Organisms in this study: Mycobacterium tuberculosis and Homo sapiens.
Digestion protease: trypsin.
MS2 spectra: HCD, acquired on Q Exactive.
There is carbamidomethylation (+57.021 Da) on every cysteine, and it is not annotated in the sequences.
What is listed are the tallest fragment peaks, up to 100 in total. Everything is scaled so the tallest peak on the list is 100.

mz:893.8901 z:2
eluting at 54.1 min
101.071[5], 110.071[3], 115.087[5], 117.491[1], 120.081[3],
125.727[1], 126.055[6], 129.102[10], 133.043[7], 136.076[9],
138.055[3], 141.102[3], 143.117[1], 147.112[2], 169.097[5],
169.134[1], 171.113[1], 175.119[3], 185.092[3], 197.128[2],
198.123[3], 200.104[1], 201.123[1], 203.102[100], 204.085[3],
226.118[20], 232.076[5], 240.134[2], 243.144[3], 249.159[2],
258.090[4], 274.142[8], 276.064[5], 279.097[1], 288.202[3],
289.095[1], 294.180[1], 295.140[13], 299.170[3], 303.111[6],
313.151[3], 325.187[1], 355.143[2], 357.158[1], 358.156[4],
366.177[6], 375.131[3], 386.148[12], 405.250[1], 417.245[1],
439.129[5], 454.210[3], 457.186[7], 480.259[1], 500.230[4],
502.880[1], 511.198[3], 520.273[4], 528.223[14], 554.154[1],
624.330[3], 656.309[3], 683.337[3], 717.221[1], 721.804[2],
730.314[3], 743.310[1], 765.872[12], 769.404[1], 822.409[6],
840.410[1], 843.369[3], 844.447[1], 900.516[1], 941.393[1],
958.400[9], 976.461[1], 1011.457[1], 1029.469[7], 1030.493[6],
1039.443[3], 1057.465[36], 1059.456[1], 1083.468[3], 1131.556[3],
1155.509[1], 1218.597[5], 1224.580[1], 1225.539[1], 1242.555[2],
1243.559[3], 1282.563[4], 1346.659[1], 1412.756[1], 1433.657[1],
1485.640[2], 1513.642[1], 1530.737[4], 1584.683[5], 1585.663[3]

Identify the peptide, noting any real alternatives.
KLYDYCDVPQCAAPS [99%]

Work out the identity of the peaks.
203.102,y2
274.142,y3
730.314,y7
405.250,b3
520.273,b4
683.337,b5
843.369,b6
958.400,b7
1057.465,b8
1282.563,b10
721.804,b11^2
1513.642,b12
1584.683,b13
185.092,y2-H2O
1039.443,b8-H2O
1029.469,a8
1485.640,a12
240.134,internal AAP
303.111,internal CAA
325.187,internal VPQ
375.131,internal CDV
386.148,internal PQC
439.129,internal DYC
457.186,internal PQCA
528.223,internal PQCAA
554.154,internal DYCD
101.071,immonium Q
133.043,immonium C(cam)
136.076,immonium Y

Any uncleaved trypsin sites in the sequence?
The missed-cleavage count is 1, with no cut after K1.

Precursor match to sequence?
The calculated m/z is 893.8924, so the error is -2.6 ppm.

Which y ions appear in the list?
y2, y3 and y7.

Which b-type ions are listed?
b3, b4, b5, b6, b7, b8, b10, b11, b12 and b13.